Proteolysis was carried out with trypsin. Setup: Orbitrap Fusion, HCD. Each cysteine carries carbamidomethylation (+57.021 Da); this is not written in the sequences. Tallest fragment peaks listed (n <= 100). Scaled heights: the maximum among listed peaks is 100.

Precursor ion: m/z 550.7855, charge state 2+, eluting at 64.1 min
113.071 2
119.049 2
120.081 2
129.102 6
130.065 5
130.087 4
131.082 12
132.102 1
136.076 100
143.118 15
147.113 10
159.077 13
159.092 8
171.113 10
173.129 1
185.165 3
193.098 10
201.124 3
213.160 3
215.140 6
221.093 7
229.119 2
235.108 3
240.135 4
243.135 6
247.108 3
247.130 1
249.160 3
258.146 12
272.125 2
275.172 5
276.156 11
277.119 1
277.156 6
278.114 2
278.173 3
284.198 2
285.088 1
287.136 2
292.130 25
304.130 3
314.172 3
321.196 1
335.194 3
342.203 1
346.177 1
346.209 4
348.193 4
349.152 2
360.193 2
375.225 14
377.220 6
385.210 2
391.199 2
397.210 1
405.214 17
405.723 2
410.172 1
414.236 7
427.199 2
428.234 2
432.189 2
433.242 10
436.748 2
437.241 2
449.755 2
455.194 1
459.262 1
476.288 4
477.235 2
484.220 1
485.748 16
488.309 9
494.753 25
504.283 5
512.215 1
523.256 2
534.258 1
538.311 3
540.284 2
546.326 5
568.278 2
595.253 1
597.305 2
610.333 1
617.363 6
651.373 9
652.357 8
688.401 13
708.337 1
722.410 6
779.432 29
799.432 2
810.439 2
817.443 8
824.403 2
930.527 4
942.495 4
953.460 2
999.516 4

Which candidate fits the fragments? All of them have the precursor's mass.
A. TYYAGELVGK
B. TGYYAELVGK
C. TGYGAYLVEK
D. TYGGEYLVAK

The answer is C, TGYGAYLVEK.

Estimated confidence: 99%
Assignments: {"129.10": "y1-18", "130.09": "y1-17", "131.08": "a2", "136.08": "imm Y", "147.11": "y1", "159.08": "b2", "185.17": "int(LV-28)", "193.10": "int(GY-28)", "201.12": "int(VE-28)", "213.16": "int(LV)", "221.09": "int(GY)", "229.12": "int(VE)", "235.11": "int(AY)", "249.16": "int(YL-28)", "258.15": "y2-18", "276.16": "y2", "277.16": "int(YL)", "278.11": "int(GYG)", "292.13": "int(YGA)", "304.13": "b3-18", "342.20": "int(LVE)", "348.19": "int(AYL)", "349.15": "int(GYGA)", "375.23": "y3", "405.21": "int(GAYL)", "432.19": "b5-18", "455.19": "int(YGAY)", "488.31": "y4", "595.25": "b6-18", "651.37": "y5", "708.34": "b7-18", "722.41": "y6", "779.43": "y7", "942.50": "y8", "999.52": "y9"}